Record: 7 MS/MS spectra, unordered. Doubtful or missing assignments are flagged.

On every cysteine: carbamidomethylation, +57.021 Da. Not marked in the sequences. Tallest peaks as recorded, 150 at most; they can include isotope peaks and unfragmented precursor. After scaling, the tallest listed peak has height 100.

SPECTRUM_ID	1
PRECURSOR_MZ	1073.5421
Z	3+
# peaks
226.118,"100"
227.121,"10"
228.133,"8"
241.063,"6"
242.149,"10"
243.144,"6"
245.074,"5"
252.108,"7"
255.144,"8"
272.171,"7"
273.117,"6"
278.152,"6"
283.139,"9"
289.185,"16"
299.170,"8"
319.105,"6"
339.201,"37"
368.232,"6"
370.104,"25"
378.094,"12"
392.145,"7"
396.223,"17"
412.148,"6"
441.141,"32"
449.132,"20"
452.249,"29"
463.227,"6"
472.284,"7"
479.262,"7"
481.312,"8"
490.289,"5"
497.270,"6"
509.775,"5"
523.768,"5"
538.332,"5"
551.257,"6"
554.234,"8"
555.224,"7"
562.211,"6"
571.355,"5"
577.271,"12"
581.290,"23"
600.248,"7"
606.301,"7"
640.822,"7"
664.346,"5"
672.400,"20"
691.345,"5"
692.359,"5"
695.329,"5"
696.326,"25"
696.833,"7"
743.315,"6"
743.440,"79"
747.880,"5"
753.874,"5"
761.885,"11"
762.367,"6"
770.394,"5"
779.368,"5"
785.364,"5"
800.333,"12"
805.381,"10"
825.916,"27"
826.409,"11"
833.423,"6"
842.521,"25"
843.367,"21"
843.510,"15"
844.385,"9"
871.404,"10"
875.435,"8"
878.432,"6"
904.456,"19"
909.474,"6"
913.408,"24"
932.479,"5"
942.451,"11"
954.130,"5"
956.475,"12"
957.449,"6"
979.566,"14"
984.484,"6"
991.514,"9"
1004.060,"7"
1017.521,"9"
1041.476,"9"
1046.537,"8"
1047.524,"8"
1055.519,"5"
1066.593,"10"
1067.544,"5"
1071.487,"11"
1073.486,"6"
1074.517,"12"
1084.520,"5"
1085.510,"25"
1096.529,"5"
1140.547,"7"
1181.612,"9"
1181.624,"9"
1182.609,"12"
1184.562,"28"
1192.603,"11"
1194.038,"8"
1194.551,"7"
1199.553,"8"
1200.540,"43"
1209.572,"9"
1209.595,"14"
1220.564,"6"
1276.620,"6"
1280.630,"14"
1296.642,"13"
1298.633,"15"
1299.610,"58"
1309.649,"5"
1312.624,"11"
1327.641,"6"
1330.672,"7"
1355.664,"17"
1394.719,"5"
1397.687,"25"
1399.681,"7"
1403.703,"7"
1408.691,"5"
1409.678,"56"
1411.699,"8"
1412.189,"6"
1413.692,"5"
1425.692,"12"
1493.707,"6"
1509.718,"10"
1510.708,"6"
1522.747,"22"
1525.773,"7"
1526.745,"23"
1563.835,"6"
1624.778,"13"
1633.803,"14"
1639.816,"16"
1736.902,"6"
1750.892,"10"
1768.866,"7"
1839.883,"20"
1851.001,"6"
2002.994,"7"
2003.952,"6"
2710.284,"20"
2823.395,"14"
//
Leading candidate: GLPQLGTLGAGNHYAEIQVVDEIFN(deam)EYAAK
Confidence: confident, 98%
Calculated mass: 3217.5932 Da | Taxon: Rattus norvegicus
Assignments: 242.149 (int LGA), 289.185 (y3+), 299.170 (int QLG), 339.201 (int LPQ), 368.232 (a4+), 392.145 (int FN(deam)E), 396.223 (b4+), 452.249 (y4+), 497.270 (int PQLGT), 581.290 (y5+), 696.326 (y6+), 956.475 (y8+), 984.484 (y27+++), 1067.544 (b21++), 1085.510 (y9+), 1200.540 (y10+), 1276.620 (y23++), 1299.610 (y11+), 1355.664 (y25++), 1403.703 (y26-NH3++), 1509.718 (y13-NH3+), 1526.745 (y13+), 1639.816 (y14+), 1768.866 (y15+), 1839.883 (y16+), 2002.994 (y17+), 2710.284 (y25+), 2823.395 (y26+)

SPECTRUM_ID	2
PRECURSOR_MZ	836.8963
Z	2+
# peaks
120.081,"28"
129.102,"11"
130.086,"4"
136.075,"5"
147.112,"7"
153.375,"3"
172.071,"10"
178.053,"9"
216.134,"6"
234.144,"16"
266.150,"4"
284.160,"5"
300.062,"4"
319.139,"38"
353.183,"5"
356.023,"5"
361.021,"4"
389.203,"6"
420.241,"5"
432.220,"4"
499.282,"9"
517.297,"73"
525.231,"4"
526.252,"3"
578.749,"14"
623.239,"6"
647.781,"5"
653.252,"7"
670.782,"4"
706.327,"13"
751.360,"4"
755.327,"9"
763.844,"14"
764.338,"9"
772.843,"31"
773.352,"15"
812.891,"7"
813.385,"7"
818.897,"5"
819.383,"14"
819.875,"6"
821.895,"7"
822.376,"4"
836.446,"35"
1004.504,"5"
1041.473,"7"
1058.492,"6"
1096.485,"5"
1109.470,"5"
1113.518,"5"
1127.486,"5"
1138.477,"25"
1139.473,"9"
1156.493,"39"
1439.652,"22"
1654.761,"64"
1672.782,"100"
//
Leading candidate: NGFIQSLKDDPSVSK plus a calcium ion in place of two protons (+37.947 Da), site not determined
Confidence: fairly confident, 90%
Taxon: Staphylococcus aureus
Assignments: 120.081 (Imm-F), 129.102 (y1-H2O+), 130.086 (y1-NH3+), 147.112 (y1+), 172.071 (b2+), 216.134 (y2-H2O+), 234.144 (y2+), 266.150 (int PSV-H2O), 284.160 (int PSV), 319.139 (b3+), 420.241 (y4+), 432.220 (b4+), 499.282 (y5-H2O+), 517.297 (y5+), 578.749 (b10++), 670.782 (b12++), 751.360 (y13++), 755.327 (b14-NH3++), 763.844 (b14++), 1041.473 (b9+), 1096.485 (y10-NH3+), 1113.518 (y10+), 1138.477 (b10-H2O+), 1139.473 (b10-H2O+ 13C), 1156.493 (b10+), 1439.652 (b13+), 1672.782 (p+)

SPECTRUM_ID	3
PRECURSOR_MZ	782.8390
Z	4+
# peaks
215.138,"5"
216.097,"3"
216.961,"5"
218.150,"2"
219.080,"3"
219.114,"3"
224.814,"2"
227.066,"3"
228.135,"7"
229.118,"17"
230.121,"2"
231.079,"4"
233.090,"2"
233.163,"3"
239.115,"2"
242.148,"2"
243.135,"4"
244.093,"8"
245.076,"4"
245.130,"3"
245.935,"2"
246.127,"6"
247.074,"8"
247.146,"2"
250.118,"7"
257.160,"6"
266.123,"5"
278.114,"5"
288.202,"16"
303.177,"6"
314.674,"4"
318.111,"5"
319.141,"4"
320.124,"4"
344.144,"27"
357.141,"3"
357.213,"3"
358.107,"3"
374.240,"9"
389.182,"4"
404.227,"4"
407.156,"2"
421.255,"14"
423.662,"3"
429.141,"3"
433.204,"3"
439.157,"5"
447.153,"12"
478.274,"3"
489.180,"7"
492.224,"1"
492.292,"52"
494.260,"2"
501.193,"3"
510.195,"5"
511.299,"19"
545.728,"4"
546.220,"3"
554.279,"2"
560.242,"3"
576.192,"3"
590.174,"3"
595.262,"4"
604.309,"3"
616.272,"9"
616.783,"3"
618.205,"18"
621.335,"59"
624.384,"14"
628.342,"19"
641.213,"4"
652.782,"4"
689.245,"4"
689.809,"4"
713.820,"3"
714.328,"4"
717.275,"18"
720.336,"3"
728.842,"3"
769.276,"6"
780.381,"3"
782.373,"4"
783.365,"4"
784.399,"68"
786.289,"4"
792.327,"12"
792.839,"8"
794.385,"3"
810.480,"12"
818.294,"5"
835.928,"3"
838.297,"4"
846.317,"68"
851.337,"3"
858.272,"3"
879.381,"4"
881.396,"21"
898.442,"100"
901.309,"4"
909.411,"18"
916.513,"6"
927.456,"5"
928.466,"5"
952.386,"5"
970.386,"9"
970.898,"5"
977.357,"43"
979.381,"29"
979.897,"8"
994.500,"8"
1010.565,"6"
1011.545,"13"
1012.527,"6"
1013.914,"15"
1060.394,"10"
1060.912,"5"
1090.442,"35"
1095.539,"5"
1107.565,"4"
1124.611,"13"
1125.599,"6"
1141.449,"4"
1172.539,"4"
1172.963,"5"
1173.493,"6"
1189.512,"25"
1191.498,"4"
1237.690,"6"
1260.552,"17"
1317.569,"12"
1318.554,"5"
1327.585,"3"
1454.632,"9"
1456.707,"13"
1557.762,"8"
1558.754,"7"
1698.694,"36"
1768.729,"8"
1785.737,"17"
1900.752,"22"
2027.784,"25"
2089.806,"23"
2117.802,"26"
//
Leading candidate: none found

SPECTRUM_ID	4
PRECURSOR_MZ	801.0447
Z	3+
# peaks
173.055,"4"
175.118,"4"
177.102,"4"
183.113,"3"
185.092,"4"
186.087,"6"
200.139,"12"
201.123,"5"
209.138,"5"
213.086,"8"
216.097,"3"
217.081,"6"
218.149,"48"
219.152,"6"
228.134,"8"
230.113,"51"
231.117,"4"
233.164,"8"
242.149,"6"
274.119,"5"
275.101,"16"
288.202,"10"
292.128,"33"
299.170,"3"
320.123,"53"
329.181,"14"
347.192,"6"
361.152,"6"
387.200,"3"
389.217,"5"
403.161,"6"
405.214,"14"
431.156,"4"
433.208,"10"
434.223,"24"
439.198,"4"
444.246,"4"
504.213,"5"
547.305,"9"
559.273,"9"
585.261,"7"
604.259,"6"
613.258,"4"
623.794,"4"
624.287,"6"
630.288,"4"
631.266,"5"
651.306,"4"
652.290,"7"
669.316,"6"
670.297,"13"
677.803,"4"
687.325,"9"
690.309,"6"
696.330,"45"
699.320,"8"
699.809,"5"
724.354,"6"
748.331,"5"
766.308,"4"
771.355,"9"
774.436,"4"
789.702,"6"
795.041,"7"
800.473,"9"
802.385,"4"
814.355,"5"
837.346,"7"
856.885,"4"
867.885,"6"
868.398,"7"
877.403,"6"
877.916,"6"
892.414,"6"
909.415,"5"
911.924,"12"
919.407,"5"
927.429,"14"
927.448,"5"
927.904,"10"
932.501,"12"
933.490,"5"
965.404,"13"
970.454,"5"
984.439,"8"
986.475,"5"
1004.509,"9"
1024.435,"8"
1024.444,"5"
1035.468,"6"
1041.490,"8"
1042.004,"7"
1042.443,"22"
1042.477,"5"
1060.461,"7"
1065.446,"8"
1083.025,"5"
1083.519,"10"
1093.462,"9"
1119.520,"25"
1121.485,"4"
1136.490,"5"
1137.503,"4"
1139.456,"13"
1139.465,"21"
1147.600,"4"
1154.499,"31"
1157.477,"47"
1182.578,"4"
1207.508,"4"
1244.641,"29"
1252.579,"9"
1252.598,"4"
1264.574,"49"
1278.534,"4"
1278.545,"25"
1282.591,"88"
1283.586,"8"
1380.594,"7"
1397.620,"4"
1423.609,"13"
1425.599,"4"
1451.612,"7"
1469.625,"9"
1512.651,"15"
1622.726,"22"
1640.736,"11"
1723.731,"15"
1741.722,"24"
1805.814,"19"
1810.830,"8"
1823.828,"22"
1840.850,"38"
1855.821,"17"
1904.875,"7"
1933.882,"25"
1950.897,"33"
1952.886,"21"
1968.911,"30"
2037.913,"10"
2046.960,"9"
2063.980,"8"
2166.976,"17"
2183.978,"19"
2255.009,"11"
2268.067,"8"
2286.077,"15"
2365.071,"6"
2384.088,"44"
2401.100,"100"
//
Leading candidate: no confident match

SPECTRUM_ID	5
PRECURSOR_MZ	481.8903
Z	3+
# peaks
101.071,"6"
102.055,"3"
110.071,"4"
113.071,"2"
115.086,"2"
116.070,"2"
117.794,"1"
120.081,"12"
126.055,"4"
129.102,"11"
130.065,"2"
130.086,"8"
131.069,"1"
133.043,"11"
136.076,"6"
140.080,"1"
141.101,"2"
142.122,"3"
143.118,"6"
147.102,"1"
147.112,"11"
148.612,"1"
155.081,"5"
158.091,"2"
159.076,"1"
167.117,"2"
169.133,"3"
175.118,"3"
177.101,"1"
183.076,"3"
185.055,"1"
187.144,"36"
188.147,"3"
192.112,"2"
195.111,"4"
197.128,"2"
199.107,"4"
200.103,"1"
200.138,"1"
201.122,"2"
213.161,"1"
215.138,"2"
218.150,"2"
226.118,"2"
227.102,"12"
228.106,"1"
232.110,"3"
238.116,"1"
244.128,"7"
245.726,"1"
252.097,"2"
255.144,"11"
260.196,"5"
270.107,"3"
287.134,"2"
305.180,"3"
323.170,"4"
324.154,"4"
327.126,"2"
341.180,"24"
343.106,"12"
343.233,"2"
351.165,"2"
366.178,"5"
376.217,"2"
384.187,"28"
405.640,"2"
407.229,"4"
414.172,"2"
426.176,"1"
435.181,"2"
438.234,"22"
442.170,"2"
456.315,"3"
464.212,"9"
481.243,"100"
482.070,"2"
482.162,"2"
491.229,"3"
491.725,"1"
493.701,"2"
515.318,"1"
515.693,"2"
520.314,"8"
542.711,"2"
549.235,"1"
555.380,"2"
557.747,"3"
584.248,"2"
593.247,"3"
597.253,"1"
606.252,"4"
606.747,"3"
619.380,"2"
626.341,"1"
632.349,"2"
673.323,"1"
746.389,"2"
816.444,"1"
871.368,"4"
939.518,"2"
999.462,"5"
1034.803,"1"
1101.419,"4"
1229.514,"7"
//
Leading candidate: TIDDLEETLASAK plus a calcium ion in place of two protons (+37.947 Da), site not determined
Confidence: fairly confident, 90%
Taxon: Rattus norvegicus
Assignments: 102.055 (Imm-E), 129.102 (y1-H2O+), 130.086 (y1-NH3+), 147.112 (y1+), 187.144 (a2+), 188.147 (a2+ 13C), 197.128 (b2-H2O+), 200.138 (y2-H2O+), 201.122 (y2-NH3+), 215.138 (b2+), 218.150 (y2+), 305.180 (y3+), 376.217 (y4+), 435.181 (y8-NH3++), 491.229 (y9-H2O++), 549.235 (y10-NH3++), 557.747 (y10++), 606.252 (y11-H2O++), 999.462 (y9+), 1229.514 (y11+)

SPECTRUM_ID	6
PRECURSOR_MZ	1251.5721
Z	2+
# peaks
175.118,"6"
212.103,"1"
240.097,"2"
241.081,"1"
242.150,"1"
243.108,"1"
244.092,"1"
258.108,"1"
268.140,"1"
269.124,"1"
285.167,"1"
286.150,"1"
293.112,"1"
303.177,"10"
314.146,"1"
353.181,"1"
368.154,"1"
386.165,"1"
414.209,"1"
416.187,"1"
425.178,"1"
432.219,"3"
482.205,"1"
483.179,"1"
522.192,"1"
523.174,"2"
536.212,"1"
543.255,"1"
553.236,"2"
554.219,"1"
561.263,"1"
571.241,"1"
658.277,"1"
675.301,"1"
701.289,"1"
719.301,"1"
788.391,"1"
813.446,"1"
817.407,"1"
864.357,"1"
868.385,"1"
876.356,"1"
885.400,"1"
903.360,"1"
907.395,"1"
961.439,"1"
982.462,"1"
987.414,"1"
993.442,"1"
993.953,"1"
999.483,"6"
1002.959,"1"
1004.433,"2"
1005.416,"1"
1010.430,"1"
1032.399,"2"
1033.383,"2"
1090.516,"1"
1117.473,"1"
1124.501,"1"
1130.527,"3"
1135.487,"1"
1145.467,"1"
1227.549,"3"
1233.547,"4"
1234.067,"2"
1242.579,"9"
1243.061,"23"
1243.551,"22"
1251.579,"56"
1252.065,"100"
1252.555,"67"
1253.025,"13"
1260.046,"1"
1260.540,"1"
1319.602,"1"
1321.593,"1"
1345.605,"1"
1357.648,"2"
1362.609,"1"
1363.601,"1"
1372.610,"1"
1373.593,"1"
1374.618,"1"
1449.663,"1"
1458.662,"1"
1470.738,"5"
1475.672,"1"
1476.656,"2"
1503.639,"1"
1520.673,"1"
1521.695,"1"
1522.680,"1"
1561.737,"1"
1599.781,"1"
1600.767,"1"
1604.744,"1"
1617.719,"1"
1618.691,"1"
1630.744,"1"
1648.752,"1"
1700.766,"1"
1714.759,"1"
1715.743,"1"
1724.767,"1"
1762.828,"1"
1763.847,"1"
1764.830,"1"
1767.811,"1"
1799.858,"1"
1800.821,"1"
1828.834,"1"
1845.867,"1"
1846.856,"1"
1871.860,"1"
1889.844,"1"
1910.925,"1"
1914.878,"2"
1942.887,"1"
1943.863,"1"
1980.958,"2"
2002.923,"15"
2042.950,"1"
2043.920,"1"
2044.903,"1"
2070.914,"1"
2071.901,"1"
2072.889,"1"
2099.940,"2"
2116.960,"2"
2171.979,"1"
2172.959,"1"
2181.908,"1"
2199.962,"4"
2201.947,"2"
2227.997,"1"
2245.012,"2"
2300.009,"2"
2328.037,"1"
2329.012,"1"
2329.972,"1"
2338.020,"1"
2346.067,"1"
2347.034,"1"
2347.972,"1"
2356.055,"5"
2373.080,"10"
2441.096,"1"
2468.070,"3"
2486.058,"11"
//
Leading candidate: none found

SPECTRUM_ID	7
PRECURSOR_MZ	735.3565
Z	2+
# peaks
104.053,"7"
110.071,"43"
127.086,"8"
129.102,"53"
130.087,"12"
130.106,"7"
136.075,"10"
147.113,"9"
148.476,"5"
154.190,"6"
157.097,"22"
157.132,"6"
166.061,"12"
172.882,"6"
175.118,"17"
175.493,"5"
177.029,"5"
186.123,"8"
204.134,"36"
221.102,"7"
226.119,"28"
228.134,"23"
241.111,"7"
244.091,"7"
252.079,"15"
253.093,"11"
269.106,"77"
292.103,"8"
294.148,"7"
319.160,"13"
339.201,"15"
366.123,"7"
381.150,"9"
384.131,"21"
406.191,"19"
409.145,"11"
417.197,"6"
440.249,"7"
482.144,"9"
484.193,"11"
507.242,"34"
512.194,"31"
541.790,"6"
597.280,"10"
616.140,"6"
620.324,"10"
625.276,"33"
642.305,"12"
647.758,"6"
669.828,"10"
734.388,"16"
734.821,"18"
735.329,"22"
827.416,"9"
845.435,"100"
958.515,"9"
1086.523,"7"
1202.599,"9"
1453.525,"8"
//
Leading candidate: MHN(deam)QIPQITSDGK
Confidence: confident, 99%
Calculated mass: 1468.6980 Da | Taxon: Rattus norvegicus
Assignments: 104.053 (Imm-M), 110.071 (Imm-H), 129.102 (y1-H2O+), 130.087 (y1-NH3+), 130.106 (y1-H2O+ 13C), 147.113 (y1+), 186.123 (y2-H2O+), 204.134 (y2+), 226.119 (int PQ), 241.111 (a2+), 244.091 (int N(deam)Q), 253.093 (int HN(deam)), 269.106 (b2+), 319.160 (y3+), 339.201 (int QIP), 366.123 (b3-H2O+), 381.150 (int HN(deam)Q), 384.131 (b3+), 406.191 (y4+), 417.197 (int ITSD), 440.249 (int PQIT), 484.193 (a4+), 507.242 (y5+), 512.194 (b4+), 597.280 (a5+), 620.324 (y6+), 625.276 (b5+), 642.305 (int PQITSD), 669.828 (y12++), 827.416 (y8-H2O+), 845.435 (y8+), 958.515 (y9+)

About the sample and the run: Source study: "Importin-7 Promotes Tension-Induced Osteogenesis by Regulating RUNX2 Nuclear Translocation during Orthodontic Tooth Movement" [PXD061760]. The sample is from Rattus norvegicus. The proteins were cleaved with trypsin. Run on Q Exactive. Fragment peaks have been charge-reduced to 1+ wherever their charge could be determined.